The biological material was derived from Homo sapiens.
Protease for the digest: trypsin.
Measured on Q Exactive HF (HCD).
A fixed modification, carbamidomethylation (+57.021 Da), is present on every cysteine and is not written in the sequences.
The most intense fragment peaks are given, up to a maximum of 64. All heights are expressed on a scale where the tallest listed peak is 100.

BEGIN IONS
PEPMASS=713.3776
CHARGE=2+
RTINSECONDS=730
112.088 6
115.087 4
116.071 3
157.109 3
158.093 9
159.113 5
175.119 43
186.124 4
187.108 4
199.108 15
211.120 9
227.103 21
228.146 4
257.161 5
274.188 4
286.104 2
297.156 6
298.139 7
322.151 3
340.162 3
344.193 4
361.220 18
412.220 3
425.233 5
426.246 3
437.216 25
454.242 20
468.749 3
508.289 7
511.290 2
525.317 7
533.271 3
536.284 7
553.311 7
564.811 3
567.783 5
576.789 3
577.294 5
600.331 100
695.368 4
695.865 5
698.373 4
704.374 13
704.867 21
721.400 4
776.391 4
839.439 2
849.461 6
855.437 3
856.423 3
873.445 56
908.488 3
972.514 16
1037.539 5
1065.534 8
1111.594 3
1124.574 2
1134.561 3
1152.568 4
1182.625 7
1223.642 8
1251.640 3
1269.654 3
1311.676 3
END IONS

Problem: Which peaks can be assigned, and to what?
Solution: y1 = 175.119; y2 = 274.188; y3 = 361.220; y5 = 577.294; y7 = 776.391; y8 = 873.445; y9 = 972.514; y10(2+) = 564.811; y11(2+) = 600.331; b2 = 227.103; b3 = 298.139; b4 = 454.242; b5 = 553.311; b7 = 721.400; b8 = 849.461; b8(2+) = 425.233; b9(2+) = 468.749; b10 = 1065.534; b10(2+) = 533.271; b11 = 1152.568; b11(2+) = 576.789; b12 = 1251.640; y1-H2O = 157.109; y1-NH3 = 158.093; y2-NH3 = 257.161; y3-NH3 = 344.193; y8-H2O = 855.437; y8-NH3 = 856.423; y10-NH3 = 1111.594; y11-NH3 = 1182.625; y12-NH3 = 1311.676; b5-NH3 = 536.284; b11-H2O = 1134.561; b11-H2O(2+) = 567.783; a2 = 199.108; a4 = 426.246; a5 = 525.317; a10 = 1037.539; a11 = 1124.574; a12 = 1223.642; prec-H2O(2+) = 704.374; prec-NH3(2+) = 704.867; SV-CO internal = 159.113; SV internal = 187.108; AR internal = 228.146; PAQ internal = 297.156; immonium R-NH3 = 112.088

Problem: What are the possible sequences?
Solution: PEARVPAQSESVR (confident, 99%)

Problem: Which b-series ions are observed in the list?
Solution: b2, b3, b4, b5, b7, b8, b9, b10, b11 and b12.

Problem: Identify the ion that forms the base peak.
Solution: The peak at m/z 600.331 is the ion y11(2+), which here means the last 11 residues (ARVPAQSESVR), charge 2+.